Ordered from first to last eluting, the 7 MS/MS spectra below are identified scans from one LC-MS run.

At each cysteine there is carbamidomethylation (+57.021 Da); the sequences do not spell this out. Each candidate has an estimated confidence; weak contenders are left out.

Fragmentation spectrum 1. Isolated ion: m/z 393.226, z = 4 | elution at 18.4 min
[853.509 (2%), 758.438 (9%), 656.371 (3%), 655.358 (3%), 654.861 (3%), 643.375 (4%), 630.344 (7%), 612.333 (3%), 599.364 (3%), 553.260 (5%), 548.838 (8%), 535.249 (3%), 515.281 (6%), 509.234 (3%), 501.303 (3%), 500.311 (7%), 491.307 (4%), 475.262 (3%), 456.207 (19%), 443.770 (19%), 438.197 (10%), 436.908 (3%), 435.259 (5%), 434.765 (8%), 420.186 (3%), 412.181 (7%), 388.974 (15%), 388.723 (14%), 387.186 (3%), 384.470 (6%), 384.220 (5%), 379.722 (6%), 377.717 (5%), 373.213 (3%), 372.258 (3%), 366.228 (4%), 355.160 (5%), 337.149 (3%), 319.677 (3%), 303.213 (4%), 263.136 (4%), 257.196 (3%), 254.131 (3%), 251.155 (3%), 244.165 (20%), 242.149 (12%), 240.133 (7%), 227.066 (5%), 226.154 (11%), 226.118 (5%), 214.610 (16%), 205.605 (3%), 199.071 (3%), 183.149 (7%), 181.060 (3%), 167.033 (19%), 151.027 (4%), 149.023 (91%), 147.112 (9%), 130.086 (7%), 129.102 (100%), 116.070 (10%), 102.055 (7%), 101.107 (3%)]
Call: EDKTPIKKEEKPK (very high)
Cleavages seen: 10 of 12; Protein: Microtubule-associated protein 1B (MAP1B, P46821); Residues: 664-676; Taxon: Homo sapiens
Matched peaks: immonium K (101.107), a1 (102.055), y1-H2O (129.102), y1-NH3 (130.086), y1 (147.112), y2-H2O (226.154), b2-H2O (227.066), y4-H2O^2 (242.149), y2 (244.165), y4^2 (251.155), b3-H2O (355.160), y9^3 (366.228), y3 (372.258), y6^2 (379.722), internal-KEE (387.186), precursor-H2O^4 (388.723), precursor-H2O^4 M+1 (388.974), y7-H2O^2 (434.765), y7-NH3^2 (435.259), y7^2 (443.770), b4-H2O (456.207), b12^3 (475.262), y8-H2O^2 (491.307), y8^2 (500.311), y4 (501.303), internal-KKEE (515.281), y9^2 (548.838), b5-H2O (553.260), y10^2 (599.364), y5-H2O (612.333), y5 (630.344), b11-H2O^2 (654.861), b11-H2O^2 M+1 (655.358), y6 (758.438)

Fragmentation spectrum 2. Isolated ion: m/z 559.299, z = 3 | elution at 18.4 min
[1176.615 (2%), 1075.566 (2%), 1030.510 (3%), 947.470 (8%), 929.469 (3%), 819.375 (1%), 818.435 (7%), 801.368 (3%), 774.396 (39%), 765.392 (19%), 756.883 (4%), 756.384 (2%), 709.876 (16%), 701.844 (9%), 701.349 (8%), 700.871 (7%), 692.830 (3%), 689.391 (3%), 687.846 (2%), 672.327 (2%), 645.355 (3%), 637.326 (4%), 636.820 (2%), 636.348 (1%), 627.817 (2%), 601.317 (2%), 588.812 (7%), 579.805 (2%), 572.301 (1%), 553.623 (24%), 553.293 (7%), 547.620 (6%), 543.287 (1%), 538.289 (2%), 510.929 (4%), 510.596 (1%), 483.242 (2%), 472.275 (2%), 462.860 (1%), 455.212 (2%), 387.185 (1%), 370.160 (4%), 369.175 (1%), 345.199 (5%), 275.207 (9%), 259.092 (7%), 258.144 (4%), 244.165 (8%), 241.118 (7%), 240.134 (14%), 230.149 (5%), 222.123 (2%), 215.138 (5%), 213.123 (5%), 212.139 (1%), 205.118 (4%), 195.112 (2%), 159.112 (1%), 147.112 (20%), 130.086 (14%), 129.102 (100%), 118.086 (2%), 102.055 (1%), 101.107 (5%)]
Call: KEEITKEEEREKK (very high)
Cleavages seen: 11 of 12; Protein: RNA-binding protein 26 (RBM26, Q5T8P6); Residues: 107-119; Taxon: Homo sapiens
Matched peaks: a1 (101.107), immonium E (102.055), y1-H2O (129.102), y1-NH3 (130.086), y1 (147.112), internal-IT (215.138), a2 (230.149), b2-H2O (240.134), b2-NH3 (241.118), b2 (258.144), internal-EE (259.092), y2 (275.207), y5^2 (345.199), b3-H2O (369.175), b3-NH3 (370.160), b3 (387.185), internal-EITK (472.275), b4-NH3 (483.242), y8^2 (538.289), internal-EREK (543.287), precursor-H2O^3 (553.293), precursor-NH3^3 (553.623), y9-H2O^2 (579.805), y9^2 (588.812), b5 (601.317), b10-H2O^2 (627.817), y10-H2O^2 (636.348), b10^2 (636.820), y10^2 (645.355), y5 (689.391), b11-NH3^2 (692.830), y11-H2O^2 (700.871), b11^2 (701.349), y11^2 (709.876), b12-H2O^2 (756.384), b12-NH3^2 (756.883), b12^2 (765.392), y12^2 (774.396), y6 (818.435), y7-H2O (929.469), y7 (947.470), y8 (1075.566), y9 (1176.615)

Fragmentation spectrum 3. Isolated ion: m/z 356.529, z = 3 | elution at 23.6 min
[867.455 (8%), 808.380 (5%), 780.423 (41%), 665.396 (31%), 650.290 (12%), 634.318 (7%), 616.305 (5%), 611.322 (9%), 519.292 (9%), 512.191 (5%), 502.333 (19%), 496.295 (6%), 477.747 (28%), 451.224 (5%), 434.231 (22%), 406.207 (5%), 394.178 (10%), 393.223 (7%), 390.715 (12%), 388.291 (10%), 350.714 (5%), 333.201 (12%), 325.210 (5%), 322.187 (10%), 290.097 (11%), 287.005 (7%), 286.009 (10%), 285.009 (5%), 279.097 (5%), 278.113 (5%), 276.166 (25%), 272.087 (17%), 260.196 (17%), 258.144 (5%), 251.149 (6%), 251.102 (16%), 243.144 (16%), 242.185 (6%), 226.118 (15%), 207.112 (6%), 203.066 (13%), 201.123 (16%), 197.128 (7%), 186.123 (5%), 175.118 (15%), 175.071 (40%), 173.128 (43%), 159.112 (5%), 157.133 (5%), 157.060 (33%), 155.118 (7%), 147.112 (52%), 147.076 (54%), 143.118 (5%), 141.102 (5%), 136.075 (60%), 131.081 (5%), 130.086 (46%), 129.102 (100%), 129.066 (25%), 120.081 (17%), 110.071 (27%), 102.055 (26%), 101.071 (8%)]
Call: LSSDYNKLK (very high)
Cleavages seen: 8 of 8; Protein: Kinesin heavy chain isoform 5C (KIF5C, O60282); Residues: 749-757; Taxon: Homo sapiens
Matched peaks: y1-H2O (129.102), y1-NH3 (130.086), immonium Y (136.075), y1 (147.112), a2 (173.128), b2 (201.123), y2-H2O (242.185), y2 (260.196), internal-SSD-H2O (272.087), internal-SSD (290.097), y5^2 (333.201), y3 (388.291), y6^2 (390.715), internal-YNK (406.207), y7^2 (434.231), y8^2 (477.747), y4 (502.333), internal-YNKL (519.292), y5 (665.396), y6 (780.423), b7 (808.380), y7 (867.455)

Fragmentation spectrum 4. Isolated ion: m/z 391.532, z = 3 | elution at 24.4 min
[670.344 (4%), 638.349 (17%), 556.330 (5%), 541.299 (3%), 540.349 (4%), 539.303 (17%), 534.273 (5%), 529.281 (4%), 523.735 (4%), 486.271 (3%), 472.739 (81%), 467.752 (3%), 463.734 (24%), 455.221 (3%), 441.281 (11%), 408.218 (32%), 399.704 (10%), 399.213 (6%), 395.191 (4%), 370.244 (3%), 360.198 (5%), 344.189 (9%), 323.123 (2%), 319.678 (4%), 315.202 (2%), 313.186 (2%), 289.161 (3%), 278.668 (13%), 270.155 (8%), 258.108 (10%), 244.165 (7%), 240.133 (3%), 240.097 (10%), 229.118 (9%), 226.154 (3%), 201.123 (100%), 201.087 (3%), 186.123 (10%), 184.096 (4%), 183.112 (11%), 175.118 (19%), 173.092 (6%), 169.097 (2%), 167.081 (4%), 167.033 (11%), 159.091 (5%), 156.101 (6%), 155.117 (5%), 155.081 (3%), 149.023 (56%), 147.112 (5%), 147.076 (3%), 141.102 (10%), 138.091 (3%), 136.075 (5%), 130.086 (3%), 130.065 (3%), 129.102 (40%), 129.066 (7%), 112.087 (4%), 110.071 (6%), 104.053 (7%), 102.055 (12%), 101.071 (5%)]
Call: DLEQMPQRR (very high)
Cleavages seen: 6 of 8; Protein: Protein IWS1 homolog (IWS1, Q96ST2); Residues: 708-716; Taxon: Homo sapiens
Matched peaks: immonium Q (101.071), immonium E (102.055), immonium M (104.053), immonium R-NH3 (112.087), y1 (175.118), a2 (201.123), b2 (229.118), internal-EQ-H2O (240.097), internal-EQ (258.108), y4-NH3^2 (270.155), y4^2 (278.668), y5^2 (344.189), y6-NH3^2 (399.704), y6^2 (408.218), y7-H2O^2 (463.734), y7^2 (472.739), y8^2 (529.281), y4-NH3 (539.303), y4 (556.330), y5-NH3 (670.344)
Further peaks fit a co-eluting peptide: KQLAVAEGKPPEAPK, charge 4, m/z 391.48; its peaks: y1 (147.112), y2 (244.165), y3 (315.202), b3 (370.244), b4 (441.281), b5 (540.349), y5 (541.299), y6 (638.349)

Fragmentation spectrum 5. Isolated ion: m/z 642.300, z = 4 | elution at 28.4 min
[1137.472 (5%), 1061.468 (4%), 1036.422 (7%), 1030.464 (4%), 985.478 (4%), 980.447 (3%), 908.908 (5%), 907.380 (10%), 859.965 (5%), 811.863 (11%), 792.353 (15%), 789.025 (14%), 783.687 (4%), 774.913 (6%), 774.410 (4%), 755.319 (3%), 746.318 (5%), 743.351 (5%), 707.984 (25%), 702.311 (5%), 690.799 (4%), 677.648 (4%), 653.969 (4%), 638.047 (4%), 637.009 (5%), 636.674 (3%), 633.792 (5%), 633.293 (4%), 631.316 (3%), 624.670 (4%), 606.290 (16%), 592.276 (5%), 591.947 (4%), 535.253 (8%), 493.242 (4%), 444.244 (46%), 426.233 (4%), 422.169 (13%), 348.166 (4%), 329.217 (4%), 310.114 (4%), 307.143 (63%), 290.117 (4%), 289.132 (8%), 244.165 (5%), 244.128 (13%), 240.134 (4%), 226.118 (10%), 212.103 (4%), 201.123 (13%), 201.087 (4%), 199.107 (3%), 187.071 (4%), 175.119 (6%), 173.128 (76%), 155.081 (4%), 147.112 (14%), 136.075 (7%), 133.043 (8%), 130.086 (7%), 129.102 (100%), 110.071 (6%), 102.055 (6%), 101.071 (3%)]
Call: SLKDPNCKLEDKTEDGEALDCK at M+1 (high)
Cleavages seen: 15 of 21; Protein: Zinc finger protein 521 (ZNF521, Q96K83); Residues: 11-32; Taxon: Homo sapiens
Matched peaks: immonium E (102.055), y1-H2O (129.102), y1-NH3 (130.086), immonium C(cam) (133.043), y1 (147.112), a2 (173.128), internal-GE (187.071), internal-EA (201.087), b2 (201.123), internal-PN (212.103), internal-KD (244.128), y2-H2O (289.132), y2-NH3 (290.117), y2 (307.143), b3 (329.217), y3 (422.169), b4-H2O (426.233), b4 (444.244), y4 (535.253), b15^3 (591.947), b15^3 M+1 (592.276), y5 (606.290), b17^3 (653.969), b18^3 (677.648), y12^2 (690.799), y18^3 (707.984), y13^2 (755.319), y20^3 (789.025), y7 (792.353), y14^2 (811.863), y8 (907.380), b17^2 (980.447), y9 (1036.422), y18^2 (1061.468), y10 (1137.472)

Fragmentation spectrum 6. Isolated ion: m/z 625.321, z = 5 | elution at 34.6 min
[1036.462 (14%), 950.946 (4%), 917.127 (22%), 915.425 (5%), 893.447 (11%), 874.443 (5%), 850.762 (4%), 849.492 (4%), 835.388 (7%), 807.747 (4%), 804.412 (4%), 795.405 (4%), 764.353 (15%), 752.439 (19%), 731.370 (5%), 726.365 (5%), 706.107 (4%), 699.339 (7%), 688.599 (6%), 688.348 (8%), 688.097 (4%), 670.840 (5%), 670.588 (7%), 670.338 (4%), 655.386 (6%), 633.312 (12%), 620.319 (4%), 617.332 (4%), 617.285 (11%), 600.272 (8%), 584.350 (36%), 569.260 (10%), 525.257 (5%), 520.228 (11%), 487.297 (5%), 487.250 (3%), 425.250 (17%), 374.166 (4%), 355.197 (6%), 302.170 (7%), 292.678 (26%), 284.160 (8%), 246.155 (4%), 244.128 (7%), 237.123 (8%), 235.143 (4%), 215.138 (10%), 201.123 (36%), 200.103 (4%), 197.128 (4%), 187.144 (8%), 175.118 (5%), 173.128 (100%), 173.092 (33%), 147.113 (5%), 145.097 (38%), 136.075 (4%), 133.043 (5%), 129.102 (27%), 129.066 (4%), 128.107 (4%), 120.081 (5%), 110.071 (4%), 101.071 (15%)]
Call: TVTAAGAENIQQKTDEKVDESGPPAPSKPR at M+1 (high)
Cleavages seen: 13 of 29; Protein: Sister chromatid cohesion protein PDS5 homolog A (PDS5A, Q29RF7); Residues: 1240-1269; Taxon: Homo sapiens
Matched peaks: immonium Q (101.071), internal-AG (129.066), internal-TA-CO (145.097), internal-TA (173.092), a2 (173.128), y1 (175.118), internal-AAG (200.103), b2 (201.123), internal-TAA (244.128), b3-H2O (284.160), y5^2 (292.678), b3 (302.170), b4-H2O (355.197), y8^2 (425.250), y4 (487.297), y5 (584.350), y6 (655.386), y7 (752.439), y22^3 (807.747), y8 (849.492), y23^3 (850.762), y24^3 (874.443), b17^2 (893.447), y26^3 (917.127)

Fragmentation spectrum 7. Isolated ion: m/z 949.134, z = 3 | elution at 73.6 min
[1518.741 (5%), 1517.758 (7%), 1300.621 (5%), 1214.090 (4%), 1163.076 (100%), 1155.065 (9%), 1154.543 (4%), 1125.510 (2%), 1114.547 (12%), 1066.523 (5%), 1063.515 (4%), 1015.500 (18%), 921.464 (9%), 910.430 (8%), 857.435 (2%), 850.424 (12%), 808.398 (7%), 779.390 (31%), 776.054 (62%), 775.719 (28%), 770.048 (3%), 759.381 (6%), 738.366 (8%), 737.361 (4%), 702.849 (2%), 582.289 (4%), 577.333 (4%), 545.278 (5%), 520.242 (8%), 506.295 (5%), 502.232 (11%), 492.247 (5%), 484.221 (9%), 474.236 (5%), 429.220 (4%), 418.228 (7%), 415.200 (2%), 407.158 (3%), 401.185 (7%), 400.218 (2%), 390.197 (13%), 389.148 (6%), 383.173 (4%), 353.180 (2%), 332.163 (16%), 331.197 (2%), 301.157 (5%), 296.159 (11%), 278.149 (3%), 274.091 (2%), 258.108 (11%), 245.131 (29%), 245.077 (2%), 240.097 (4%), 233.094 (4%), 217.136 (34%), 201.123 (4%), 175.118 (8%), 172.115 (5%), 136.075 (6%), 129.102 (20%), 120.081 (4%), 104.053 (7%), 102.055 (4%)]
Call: MLSSTPPTPIACAPSAVNQAAPHQQNR at M+1 (high)
Cleavages seen: 13 of 26; Protein: Nuclear receptor corepressor 1 (NCOR1, O75376); Residues: 2392-2418; Taxon: Homo sapiens
Matched peaks: immonium M (104.053), y1 (175.118), internal-LS (201.123), a2 (217.136), b2 (245.131), internal-TPP-H2O (278.149), internal-TPP (296.159), b3 (332.163), y6^2 (390.197), b4-H2O (401.185), a5 (492.247), b5-H2O (502.232), internal-PPTPI (506.295), b5 (520.242), y4 (545.278), internal-PPTPIA (577.333), y10^2 (582.289), y14^2 (759.381), y6 (779.390), y7 (850.424), y17^2 (910.430), y8 (921.464), y19^2 (1015.500), y21^2 (1114.547), y22^2 (1163.076), y25^2 (1300.621), y14 (1517.758)

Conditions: Organism(s): Homo sapiens. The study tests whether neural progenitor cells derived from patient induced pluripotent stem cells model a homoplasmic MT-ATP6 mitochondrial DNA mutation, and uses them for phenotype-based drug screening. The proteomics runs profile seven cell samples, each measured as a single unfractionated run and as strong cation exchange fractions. The sample: method: strong cation exchange fractionation; extract: strong cation exchange peptide fraction; fraction: SCX fraction 5. Proteolytic enzyme: trypsin. Fragmented by HCD.